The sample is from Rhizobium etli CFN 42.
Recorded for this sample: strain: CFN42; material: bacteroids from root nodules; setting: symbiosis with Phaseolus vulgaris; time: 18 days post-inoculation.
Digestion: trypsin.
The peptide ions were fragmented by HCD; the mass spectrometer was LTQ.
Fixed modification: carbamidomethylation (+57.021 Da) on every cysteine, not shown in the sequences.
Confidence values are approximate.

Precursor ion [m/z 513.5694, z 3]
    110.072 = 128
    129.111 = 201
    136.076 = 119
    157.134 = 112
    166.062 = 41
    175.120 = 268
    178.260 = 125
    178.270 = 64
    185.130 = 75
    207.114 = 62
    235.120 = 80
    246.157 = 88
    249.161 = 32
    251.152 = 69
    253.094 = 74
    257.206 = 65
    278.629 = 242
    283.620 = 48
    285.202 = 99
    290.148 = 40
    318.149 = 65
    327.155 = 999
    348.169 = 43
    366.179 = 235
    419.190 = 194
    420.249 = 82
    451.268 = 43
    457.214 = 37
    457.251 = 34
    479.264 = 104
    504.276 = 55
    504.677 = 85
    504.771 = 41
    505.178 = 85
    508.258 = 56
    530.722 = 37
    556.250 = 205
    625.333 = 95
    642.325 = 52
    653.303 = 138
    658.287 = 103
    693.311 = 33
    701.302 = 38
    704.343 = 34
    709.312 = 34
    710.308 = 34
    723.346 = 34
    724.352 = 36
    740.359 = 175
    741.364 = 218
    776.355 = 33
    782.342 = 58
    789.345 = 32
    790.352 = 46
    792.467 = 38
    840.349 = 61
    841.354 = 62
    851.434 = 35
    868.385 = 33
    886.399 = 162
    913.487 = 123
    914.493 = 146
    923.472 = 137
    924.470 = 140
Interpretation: IDHLYQ[+0.9840]DPHEDR 95%
Modifications: deamidation on Q6 | Formula: C66H95N19O24 | Calculated mass: 1537.6797 Da | Matched intensity: 51% | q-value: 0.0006 | Protein match: GDP-mannose 4,6-dehydratase (noeL1, Q2KC60) | Position in protein: 43-54 | Organism: Rhizobium etli | Order taken from the database: I1-H3, Q6-D7
Peak identities: 110.072 immonium H, 136.076 immonium Y, 175.120 y1+, 235.120 int(PH), 251.152 int(HL), 253.094 int(DH), 278.629 y4++, 290.148 y2+, 318.149 y5-H2O++, 327.155 y5++, 348.169 b3-H2O+, 366.179 b3+, 419.190 y3+, 451.268 a4+, 479.264 b4+, 530.722 y8++, 556.250 y4+, 642.325 b5+, 653.303 y5+, 868.385 b7-H2O+, 886.399 b7+